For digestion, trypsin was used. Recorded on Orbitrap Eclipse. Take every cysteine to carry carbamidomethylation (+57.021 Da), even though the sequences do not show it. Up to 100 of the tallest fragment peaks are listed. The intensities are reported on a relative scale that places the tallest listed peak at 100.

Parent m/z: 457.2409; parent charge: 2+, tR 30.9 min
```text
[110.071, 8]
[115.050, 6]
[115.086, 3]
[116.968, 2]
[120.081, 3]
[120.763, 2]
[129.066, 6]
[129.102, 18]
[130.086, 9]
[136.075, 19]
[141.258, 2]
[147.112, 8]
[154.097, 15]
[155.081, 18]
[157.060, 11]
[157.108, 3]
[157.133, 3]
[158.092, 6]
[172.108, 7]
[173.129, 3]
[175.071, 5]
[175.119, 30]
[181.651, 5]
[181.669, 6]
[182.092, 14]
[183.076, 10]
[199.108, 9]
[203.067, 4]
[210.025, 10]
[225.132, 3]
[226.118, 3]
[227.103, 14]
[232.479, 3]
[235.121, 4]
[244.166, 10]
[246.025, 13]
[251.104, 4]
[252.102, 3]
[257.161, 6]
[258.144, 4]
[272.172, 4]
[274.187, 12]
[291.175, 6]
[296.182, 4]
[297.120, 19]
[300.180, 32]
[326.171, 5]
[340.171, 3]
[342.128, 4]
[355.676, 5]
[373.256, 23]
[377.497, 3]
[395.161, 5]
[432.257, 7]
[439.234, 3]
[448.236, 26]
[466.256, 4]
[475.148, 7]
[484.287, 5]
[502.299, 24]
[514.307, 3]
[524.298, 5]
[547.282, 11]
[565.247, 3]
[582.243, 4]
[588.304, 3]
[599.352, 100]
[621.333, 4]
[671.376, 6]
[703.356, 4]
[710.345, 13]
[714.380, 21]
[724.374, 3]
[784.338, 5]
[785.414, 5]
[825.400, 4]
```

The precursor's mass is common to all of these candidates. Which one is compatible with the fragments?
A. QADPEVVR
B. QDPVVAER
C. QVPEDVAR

A, that is, QADPEVVR.

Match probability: 0.99
Assigned peaks: 157.108 y1-H2O, 158.092 y1-NH3, 172.108 a2, 175.119 y1, 182.092 b2-H2O, 183.076 b2-NH3, 199.108 int. PE-CO, 227.103 int. PE, 257.161 y2-NH3, 274.187 y2, 291.175 y5-H2O++, 297.120 b3-H2O, 300.180 y5++, 326.171 int. PEV, 342.128 int. DPE, 373.256 y3, 448.236 prec-H2O++, 484.287 y4-H2O, 502.299 y4, 599.352 y5, 714.380 y6, 785.414 y7